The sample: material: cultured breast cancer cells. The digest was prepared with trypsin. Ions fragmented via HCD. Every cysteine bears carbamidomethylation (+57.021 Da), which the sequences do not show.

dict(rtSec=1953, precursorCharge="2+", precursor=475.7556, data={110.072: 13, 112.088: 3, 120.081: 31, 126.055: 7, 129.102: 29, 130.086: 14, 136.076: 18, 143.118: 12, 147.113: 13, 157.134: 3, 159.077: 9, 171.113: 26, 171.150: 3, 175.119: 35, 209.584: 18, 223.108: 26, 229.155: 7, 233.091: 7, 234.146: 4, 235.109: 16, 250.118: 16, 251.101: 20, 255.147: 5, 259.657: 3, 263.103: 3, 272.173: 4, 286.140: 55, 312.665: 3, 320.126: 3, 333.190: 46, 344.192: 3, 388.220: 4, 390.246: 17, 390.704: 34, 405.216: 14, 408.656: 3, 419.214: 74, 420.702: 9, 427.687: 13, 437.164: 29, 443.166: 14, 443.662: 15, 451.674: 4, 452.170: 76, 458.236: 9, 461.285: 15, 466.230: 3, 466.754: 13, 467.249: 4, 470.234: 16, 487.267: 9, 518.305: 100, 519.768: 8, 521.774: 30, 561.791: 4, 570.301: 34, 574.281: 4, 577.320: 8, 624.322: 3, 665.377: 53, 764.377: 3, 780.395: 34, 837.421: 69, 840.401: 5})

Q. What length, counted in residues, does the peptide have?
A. Length: 9 residues.

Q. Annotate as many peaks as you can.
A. y1 = 175.119; y3 = 390.246; y4 = 461.285; y5 = 518.305; y5(2+) = 259.657; y6 = 665.377; y6(2+) = 333.190; y7 = 780.395; y7(2+) = 390.704; y8 = 837.421; y8(2+) = 419.214; b2 = 171.113; b3 = 286.140; a2 = 143.118; prec-H2O(2+) = 466.754; int AS = 159.077; int DF-CO = 235.109; int DF = 263.103; int GDF = 320.126; int GASK = 344.192; imm R-NH3 = 112.088; imm F = 120.081

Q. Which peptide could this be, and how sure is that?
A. LGDFGASKR
Estimated confidence: 99%

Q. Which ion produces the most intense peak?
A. m/z 518.305 is assigned as y5, that is, the last 5 residues (GASKR), charge 1+.

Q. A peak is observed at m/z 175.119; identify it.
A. The identity of the m/z 175.119 peak is y1: the last residue (R), charge 1+.

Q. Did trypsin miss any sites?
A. 1 in total, after K8.

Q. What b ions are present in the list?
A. b2 and b3.